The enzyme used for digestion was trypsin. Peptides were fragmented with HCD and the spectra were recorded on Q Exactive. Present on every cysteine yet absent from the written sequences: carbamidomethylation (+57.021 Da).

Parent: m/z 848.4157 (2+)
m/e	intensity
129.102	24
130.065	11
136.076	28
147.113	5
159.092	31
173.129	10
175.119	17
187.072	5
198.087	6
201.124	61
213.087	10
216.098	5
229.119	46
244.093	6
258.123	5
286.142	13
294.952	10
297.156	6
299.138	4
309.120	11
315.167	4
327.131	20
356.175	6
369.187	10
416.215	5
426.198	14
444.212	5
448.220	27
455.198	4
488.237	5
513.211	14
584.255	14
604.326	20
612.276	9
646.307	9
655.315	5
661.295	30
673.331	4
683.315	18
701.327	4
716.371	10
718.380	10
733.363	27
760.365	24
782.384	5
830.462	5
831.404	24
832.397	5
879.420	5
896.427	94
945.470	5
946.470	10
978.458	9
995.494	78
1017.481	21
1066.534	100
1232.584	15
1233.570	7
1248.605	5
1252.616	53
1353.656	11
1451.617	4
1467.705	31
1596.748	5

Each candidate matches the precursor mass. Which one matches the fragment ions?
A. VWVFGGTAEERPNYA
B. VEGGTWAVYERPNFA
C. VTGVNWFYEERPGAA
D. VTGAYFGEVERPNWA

Candidate B, VEGGTWAVYERPNFA. Looking at matched b and y ions, we get 2 for A, 16 for B, 3 for C and 2 for D.

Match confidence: firm, 99%
Fragment assignments:
- immonium Y, 136.076
- immonium W, 159.092
- internal-EG, 187.072
- internal-GGT-H2O, 198.087
- a2, 201.124
- internal-GGT, 216.098
- b2, 229.119
- internal-EGG, 244.093
- internal-WA, 258.123
- b3, 286.142
- a5, 416.215
- b5-H2O, 426.198
- b5, 444.212
- y4, 448.220
- y5, 604.326
- b6-H2O, 612.276
- b12^2+, 673.331
- b7-H2O, 683.315
- b7, 701.327
- y6, 733.363
- b8-H2O, 782.384
- y7, 896.427
- y8, 995.494
- y9, 1066.534
- b11, 1248.605
- y10, 1252.616
- y11, 1353.656
- y13, 1467.705
- y14, 1596.748